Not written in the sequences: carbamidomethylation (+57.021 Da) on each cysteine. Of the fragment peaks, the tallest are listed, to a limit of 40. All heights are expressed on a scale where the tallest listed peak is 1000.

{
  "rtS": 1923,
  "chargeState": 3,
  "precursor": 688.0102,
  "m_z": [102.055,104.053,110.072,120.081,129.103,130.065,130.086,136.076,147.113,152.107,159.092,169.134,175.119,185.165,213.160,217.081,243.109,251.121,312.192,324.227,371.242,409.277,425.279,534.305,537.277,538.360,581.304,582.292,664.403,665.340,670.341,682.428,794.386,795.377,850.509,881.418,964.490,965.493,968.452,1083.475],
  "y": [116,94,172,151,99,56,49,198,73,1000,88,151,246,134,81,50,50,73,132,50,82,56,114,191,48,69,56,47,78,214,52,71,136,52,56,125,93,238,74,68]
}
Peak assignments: y_1 175.119, y_4 665.340, imm(Y) 136.076, y_3 534.305, y_5 794.386, b_3 312.192, y_6 881.418, imm(E) 102.055, b_4 425.279, imm(M) 104.053, y_2 371.242, b_7-H2O 664.403, y_7 968.452, b_5 538.360, y_8 1083.475, b_9 850.509, int. PLI 324.227
Putative IDs:
  TPLIISGPAEDSSEMYK(cr)R - 99%
Modifications: crotonylation on K17
Elemental formula: C90H144N22O31S
Precursor error: -0.0 ppm
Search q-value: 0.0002
From protein: Protein translocase subunit SecA (secA, Q8X996)
Position in protein: 221-238
Measured neutral mass: 2061.009 Da
Stretches of unproven order: T1-L3, S6-A9

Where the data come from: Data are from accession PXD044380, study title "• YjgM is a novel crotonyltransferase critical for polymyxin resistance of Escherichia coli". Species of origin: Escherichia coli. Sample details: material: whole-cell protein; genotype: wild type; extract: crotonyl-lysine peptide enrichment. For digestion, trypsin was used. MS2 spectra: HCD, acquired on Q Exactive.